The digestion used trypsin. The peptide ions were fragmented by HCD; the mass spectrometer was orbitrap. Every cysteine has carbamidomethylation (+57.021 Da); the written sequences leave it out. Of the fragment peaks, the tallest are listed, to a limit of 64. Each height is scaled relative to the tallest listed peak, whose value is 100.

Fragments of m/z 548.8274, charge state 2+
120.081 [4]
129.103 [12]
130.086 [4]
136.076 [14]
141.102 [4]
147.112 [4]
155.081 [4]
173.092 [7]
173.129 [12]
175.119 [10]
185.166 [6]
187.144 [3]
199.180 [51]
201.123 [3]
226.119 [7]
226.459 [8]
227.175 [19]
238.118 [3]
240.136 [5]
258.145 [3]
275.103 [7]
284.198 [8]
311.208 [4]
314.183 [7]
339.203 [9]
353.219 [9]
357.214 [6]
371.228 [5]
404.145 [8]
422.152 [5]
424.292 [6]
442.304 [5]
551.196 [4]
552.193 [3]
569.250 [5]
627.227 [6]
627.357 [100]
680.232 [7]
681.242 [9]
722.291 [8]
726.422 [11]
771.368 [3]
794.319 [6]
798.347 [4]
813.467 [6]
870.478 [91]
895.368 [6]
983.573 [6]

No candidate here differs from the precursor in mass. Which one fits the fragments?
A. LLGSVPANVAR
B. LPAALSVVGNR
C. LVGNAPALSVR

The answer is LLGSVPANVAR, option A.

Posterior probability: 99%
Labelled peaks:
627.357,y6
870.478,y9
199.180,a2
227.175,b2
726.422,y7
175.119,y1
353.219,b4-H2O
284.198,b3
314.183,y6^2+
983.573,y10
813.467,y8
357.214,int LGSV
371.228,b4
240.136,int LGS-H2O
258.145,int LGS